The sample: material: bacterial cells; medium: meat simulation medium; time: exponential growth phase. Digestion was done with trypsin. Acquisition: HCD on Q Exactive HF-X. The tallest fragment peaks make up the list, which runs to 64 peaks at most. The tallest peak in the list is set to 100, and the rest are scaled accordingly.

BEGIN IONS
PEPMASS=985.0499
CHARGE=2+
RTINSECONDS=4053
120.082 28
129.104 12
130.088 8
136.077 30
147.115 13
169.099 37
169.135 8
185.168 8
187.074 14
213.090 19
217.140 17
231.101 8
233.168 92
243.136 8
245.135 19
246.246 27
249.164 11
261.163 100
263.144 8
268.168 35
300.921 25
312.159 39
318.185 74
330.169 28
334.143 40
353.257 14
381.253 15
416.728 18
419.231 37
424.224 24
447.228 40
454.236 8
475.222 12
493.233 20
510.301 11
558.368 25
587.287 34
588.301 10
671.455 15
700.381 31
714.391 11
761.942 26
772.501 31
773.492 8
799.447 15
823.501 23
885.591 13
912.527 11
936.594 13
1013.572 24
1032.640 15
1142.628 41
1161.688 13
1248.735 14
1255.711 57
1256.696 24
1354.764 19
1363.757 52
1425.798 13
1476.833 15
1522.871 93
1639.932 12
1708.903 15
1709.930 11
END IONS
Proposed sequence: IFGEPAVIETLVLYYNK, 99%
PTMs: none
Elemental formula: C95H145N19O26
Calculated mass: 1968.0608 Da
Share of listed intensity explained: 64%
Protein match: Maltodextrin-binding protein (RAK27_08035, A0AAW9JVF5)
Residues: 138-154
Observed mass: 1968.085 Da
Order not shown by the fragments: I1-F2, Y15-N16
Labelled peaks: 120.082: imm. F, 129.104: y1-H2O, 130.088: y1-NH3, 136.077: imm. Y, 147.115: y1, 169.099: PA internal, 187.074: GE internal, 213.090: ET-H2O internal, 231.101: ET internal, 233.168: a2, 243.136: IE internal, 261.163: b2, 268.168: PAV internal, 318.185: b3, 334.143: FGE internal, 381.253: PAVI internal, 419.231: a4, 424.224: y3, 447.228: b4, 510.301: PAVIE internal, 587.287: y4, 700.381: y5, 714.391: b7, 761.942: y13(2+), 799.447: y6, 912.527: y7, 1013.572: y8, 1142.628: y9, 1255.711: y10, 1354.764: y11, 1425.798: y12, 1522.871: y13